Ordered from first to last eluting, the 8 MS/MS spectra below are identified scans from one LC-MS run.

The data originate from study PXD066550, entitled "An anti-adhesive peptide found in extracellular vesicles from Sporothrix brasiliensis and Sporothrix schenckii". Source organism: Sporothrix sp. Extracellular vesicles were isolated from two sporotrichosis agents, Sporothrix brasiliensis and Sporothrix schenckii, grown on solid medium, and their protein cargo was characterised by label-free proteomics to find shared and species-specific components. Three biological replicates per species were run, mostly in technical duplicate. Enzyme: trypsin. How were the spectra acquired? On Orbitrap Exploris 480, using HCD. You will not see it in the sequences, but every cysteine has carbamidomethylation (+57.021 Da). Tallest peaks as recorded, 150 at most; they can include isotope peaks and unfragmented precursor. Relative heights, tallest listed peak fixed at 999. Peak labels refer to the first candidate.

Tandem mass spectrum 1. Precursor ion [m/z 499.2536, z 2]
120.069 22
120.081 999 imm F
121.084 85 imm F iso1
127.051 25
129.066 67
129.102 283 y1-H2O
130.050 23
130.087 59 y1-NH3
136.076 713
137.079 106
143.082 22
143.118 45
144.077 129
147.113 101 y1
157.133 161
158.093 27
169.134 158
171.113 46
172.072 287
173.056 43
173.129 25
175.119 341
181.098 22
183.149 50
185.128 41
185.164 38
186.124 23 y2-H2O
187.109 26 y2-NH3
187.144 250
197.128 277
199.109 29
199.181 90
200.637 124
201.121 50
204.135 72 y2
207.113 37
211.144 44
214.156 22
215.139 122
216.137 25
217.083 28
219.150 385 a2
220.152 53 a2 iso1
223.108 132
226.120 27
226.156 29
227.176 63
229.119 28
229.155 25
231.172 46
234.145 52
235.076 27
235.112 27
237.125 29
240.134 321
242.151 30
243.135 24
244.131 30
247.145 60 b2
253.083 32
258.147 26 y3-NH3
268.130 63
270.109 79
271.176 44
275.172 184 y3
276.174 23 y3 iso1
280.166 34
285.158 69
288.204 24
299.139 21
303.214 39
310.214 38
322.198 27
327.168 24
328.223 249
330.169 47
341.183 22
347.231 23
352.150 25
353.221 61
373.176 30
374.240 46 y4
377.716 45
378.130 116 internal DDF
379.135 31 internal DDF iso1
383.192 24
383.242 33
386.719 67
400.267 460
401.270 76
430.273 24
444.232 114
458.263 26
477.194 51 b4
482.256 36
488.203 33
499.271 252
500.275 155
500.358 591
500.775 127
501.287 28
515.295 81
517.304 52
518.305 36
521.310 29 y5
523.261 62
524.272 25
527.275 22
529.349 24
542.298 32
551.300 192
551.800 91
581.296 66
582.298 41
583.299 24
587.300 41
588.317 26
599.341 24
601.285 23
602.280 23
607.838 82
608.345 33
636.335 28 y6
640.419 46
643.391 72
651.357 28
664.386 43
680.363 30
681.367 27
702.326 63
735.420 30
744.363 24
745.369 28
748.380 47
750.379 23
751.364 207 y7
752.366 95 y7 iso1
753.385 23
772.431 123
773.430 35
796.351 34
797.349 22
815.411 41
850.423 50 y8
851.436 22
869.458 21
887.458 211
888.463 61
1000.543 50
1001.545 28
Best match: FVDDFVAGK [0.99]
Molecular formula: C47H68N10O14 | Share of listed intensity explained: 24% | Cleavage: one end was not made by the enzyme

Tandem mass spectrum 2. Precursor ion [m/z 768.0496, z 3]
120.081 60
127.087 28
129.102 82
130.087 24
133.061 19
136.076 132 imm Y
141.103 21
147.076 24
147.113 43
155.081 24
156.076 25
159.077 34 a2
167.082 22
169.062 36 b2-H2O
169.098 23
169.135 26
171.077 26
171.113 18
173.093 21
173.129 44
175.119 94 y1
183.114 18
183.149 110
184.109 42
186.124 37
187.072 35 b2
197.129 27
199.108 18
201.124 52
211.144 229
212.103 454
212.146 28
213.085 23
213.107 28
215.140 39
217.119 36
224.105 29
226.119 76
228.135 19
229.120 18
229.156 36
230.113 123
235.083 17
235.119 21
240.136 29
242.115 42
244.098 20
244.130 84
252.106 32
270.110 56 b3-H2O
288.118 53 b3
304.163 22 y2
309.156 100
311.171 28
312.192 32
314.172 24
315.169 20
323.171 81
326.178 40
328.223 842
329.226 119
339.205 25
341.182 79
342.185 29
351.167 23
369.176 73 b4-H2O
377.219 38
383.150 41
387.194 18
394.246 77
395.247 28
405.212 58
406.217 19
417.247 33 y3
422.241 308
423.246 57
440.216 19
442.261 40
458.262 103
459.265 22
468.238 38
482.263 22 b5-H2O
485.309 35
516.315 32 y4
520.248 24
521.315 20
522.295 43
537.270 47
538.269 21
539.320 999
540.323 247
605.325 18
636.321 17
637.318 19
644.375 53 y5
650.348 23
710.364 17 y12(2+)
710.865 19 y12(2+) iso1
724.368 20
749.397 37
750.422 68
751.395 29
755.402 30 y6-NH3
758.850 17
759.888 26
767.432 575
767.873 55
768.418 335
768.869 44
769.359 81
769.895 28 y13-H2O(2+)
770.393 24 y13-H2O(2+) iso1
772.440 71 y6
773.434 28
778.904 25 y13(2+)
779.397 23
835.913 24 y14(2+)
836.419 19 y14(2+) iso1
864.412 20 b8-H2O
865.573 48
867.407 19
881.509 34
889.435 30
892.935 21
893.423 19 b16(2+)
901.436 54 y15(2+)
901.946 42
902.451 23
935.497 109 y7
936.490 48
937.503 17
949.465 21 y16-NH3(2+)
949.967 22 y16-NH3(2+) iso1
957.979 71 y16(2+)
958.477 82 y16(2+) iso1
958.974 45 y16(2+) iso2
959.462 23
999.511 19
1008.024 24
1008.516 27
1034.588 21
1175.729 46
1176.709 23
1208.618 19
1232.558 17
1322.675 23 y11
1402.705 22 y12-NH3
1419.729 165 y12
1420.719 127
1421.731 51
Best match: EGTVIMNHPNSSVYQQVIER as its M+1 isotope [0.99]
Molecular formula: C98H157N29O33S | Share of listed intensity explained: 16%

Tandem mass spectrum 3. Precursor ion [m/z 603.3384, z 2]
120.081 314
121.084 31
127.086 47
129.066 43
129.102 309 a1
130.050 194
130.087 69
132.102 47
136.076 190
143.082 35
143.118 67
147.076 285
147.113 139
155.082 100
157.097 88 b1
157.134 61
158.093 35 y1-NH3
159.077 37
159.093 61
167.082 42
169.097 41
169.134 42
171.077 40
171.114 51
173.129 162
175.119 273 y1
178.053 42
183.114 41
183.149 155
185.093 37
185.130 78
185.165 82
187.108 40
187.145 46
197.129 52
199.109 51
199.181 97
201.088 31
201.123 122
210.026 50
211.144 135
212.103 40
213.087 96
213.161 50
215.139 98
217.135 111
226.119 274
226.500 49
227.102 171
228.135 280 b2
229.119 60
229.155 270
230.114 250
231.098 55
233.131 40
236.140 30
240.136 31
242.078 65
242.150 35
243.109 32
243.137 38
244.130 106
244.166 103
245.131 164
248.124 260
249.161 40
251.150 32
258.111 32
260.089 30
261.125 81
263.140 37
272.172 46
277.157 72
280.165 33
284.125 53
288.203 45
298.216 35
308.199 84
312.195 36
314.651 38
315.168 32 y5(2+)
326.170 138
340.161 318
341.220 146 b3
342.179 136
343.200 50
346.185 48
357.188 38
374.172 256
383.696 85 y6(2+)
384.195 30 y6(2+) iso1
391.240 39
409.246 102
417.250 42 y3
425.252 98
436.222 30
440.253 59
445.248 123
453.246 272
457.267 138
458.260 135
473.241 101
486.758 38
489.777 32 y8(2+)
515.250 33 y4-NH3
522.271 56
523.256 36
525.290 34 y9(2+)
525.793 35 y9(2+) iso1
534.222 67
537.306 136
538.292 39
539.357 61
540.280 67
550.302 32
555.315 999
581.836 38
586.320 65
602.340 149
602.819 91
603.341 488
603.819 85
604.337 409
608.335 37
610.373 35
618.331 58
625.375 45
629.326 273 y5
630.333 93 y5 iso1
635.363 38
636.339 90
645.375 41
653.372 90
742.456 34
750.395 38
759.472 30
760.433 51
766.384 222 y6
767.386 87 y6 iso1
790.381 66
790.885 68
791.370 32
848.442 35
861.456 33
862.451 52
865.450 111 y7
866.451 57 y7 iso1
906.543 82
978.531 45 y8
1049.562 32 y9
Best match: [+43.0058]-IALVHPDLER [0.85]
Molecular formula: C53H88N16O16 | Share of listed intensity explained: 16%

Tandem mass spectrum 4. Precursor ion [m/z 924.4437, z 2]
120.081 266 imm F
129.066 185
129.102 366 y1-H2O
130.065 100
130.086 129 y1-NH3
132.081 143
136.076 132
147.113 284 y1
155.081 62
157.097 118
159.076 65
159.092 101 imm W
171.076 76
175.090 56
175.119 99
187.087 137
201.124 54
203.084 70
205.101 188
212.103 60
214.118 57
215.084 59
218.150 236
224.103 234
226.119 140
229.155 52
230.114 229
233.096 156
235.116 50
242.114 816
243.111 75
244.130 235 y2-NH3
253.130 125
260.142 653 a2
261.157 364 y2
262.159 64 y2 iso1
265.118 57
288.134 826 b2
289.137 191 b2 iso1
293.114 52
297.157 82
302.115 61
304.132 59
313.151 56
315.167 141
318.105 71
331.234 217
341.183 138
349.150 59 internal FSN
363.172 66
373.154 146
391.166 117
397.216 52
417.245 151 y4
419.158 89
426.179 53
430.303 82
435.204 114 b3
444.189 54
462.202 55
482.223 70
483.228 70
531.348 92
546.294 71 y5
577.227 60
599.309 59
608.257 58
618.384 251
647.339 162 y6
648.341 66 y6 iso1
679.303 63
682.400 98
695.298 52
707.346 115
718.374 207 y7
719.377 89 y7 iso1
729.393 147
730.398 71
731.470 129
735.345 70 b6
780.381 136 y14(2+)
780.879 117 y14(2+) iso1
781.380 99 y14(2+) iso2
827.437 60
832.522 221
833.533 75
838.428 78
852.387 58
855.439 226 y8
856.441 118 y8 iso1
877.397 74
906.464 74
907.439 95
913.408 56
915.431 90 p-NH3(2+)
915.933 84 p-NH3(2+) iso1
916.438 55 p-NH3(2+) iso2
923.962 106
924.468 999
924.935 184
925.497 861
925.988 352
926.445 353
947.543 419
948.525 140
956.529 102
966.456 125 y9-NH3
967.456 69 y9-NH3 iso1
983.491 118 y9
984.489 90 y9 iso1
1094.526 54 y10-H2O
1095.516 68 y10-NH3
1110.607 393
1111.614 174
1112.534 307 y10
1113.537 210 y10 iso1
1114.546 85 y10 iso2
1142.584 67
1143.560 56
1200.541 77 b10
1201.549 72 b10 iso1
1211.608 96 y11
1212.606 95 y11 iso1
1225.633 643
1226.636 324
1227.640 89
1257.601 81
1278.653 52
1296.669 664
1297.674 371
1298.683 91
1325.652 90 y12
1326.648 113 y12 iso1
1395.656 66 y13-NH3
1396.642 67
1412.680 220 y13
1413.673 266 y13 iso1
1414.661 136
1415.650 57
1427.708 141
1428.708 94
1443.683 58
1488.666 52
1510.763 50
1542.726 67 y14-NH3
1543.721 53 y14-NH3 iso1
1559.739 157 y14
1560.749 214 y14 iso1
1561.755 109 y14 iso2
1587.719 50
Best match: TWFSNVEQHATEGVNK as its M+1 isotope [0.99]
Molecular formula: C81H119N23O27 | Share of listed intensity explained: 36%

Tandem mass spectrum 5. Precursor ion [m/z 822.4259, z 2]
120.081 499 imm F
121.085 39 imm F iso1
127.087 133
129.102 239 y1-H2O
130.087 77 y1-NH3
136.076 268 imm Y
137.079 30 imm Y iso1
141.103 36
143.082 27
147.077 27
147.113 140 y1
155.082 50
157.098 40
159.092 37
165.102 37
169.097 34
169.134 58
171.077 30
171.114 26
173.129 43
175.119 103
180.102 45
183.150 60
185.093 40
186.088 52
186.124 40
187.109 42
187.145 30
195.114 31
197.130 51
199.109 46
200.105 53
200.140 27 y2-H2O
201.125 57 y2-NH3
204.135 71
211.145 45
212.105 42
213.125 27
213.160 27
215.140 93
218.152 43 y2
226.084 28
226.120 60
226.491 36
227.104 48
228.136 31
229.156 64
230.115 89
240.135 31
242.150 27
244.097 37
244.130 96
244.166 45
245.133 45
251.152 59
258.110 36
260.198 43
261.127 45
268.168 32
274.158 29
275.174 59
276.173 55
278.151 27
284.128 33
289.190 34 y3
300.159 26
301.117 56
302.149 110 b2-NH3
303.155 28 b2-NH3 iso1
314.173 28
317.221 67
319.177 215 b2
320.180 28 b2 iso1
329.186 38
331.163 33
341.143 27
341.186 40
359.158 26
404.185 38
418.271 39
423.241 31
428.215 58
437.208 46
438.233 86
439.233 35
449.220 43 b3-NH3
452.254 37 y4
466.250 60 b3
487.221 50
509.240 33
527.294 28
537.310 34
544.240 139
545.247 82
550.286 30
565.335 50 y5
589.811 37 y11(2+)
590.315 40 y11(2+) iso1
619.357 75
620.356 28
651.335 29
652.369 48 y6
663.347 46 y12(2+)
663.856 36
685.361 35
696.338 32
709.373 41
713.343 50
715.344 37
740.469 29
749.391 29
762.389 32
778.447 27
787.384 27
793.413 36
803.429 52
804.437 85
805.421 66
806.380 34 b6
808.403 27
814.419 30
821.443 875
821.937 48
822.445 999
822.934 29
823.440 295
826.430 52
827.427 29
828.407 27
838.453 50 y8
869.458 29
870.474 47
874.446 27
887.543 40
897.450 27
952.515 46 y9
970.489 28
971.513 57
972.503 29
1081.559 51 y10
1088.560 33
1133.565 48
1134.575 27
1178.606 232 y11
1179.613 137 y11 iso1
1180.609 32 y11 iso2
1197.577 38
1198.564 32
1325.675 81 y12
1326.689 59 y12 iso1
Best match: [+43.0058]-FKFPENSVSLYAAK [0.85]
Molecular formula: C77H114N18O22 | Share of listed intensity explained: 29%

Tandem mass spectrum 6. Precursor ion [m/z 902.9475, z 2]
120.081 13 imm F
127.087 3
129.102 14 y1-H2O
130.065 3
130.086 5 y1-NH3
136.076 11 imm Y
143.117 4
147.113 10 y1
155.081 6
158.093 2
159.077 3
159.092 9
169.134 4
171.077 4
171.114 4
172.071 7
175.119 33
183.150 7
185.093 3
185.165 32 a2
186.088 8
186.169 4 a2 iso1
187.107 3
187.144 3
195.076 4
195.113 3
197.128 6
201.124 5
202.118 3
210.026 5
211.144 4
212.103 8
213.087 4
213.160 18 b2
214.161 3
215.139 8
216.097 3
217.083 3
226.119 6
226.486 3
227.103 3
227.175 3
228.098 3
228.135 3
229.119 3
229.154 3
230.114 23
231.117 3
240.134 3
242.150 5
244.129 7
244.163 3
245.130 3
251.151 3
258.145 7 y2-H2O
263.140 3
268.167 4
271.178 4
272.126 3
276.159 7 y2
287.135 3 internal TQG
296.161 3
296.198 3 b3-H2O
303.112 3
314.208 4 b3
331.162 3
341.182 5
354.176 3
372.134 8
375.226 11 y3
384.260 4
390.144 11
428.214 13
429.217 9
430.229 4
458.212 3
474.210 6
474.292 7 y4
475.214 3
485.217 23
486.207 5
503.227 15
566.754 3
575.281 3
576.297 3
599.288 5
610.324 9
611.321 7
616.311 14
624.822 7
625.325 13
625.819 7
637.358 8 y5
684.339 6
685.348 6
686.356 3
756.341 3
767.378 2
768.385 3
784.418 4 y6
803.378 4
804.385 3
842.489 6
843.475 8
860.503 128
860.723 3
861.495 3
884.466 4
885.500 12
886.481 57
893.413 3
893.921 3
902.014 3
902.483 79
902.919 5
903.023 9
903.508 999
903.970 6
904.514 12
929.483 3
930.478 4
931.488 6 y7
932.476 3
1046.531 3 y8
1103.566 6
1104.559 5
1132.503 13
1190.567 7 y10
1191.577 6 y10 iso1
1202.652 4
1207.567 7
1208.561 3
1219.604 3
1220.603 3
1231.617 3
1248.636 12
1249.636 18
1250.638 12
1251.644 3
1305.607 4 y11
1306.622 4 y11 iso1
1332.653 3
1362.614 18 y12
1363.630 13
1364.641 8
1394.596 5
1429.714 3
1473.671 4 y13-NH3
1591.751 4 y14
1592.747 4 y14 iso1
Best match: VITQGDSGDFFYVVEK as its M+1 isotope [0.99]
Molecular formula: C83H122N18O27 | Share of listed intensity explained: 10%

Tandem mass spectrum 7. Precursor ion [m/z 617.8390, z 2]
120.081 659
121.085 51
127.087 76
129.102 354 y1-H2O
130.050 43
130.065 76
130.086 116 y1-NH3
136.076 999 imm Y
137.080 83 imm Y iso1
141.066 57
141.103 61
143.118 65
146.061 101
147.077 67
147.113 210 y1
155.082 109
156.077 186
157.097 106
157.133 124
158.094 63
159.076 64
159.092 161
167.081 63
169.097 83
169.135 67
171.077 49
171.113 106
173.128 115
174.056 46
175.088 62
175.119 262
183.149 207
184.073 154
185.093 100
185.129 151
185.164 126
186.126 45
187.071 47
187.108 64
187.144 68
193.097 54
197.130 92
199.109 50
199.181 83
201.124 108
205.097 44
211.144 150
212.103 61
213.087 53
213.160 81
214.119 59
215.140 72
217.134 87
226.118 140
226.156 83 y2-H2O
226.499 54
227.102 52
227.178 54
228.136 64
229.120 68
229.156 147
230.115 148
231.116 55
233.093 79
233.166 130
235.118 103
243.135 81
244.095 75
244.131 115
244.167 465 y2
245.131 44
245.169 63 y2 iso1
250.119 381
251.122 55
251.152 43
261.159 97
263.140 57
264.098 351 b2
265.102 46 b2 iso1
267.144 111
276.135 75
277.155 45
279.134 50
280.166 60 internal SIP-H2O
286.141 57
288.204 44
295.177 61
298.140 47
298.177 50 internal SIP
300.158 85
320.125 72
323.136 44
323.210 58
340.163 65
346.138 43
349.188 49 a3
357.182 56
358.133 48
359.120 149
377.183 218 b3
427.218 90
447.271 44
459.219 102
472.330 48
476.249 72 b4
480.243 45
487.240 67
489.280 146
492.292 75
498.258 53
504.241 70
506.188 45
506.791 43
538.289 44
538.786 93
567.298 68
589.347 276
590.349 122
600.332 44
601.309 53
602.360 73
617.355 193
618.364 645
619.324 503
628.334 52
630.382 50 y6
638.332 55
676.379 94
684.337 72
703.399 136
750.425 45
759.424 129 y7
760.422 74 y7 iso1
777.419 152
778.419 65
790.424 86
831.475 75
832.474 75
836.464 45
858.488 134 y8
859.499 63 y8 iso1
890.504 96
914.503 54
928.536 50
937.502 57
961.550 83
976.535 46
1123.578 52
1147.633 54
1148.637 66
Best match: [+43.0058]-GYLVESVSIPK [0.85]
Molecular formula: C56H91N13O18 | Share of listed intensity explained: 23%

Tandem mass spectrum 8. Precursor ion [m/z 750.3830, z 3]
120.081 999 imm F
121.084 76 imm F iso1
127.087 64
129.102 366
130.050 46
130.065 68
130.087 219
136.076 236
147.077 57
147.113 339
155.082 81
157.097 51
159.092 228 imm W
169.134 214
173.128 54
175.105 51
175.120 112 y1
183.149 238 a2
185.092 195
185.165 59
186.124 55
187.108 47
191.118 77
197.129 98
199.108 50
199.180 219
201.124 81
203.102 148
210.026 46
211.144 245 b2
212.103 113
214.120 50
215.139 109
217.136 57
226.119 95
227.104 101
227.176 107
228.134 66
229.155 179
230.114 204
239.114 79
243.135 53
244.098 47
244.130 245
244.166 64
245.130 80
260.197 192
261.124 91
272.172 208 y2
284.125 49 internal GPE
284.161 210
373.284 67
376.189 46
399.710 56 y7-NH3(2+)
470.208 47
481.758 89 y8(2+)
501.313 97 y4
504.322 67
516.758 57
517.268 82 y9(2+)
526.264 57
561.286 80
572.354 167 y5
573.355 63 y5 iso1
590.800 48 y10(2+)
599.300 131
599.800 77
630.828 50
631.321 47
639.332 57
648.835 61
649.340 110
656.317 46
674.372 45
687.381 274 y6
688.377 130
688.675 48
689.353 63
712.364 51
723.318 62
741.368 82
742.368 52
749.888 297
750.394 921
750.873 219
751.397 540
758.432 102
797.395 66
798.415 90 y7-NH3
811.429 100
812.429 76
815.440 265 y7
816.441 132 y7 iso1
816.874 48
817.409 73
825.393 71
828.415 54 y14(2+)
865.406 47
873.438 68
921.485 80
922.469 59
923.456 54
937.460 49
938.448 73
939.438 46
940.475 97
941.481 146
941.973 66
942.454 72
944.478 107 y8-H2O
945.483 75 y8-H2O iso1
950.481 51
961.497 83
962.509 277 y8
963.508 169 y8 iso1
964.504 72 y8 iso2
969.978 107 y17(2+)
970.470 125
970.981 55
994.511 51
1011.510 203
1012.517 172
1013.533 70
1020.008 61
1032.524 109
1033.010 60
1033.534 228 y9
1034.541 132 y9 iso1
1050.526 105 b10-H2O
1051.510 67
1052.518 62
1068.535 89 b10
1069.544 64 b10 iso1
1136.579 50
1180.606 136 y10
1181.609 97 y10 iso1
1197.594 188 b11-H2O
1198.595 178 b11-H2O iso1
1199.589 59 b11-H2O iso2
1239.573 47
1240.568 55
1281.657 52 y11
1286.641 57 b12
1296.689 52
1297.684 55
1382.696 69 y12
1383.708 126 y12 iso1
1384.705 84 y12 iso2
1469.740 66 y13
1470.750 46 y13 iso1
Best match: LPVGPEWSTTFAFQDATKPR as its M+1 isotope [0.90]
Molecular formula: C104H154N26O30 | Share of listed intensity explained: 35%